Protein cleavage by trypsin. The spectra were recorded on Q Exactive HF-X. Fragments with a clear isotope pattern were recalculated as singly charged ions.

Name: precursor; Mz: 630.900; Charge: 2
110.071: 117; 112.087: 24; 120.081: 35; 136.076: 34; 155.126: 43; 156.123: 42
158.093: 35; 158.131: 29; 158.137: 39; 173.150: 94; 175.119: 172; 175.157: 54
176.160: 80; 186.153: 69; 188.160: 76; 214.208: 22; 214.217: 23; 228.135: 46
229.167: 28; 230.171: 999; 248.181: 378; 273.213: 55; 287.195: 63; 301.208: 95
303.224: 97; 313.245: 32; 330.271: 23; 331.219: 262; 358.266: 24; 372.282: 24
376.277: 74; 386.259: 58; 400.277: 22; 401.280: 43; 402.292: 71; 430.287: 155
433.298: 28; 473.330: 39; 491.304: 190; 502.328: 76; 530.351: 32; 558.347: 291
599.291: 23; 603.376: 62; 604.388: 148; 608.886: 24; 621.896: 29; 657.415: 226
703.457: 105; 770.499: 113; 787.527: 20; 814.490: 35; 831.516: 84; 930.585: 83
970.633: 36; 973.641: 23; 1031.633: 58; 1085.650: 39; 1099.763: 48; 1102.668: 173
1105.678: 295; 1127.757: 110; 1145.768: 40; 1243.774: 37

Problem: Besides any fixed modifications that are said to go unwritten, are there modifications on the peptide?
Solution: Yes, record a TMT 6/10/11-plex tag on the N-terminus and a TMT 6/10/11-plex tag on K6.

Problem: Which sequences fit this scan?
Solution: (+229.16)-TVQVIK(+229.16)D (almost certain)

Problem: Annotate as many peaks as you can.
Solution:
whole tag	230.17
a1	303.22
b1	331.22
a2	402.29
b2	430.29
y2	491.30
a3	530.35
b3	558.35
y3	604.39
precursor-H2O(2+)	621.90
b4	657.42
y4	703.46
b5	770.50
y5-NH3	814.49
y5	831.52
y6	930.59
a6	1099.76
b6	1127.76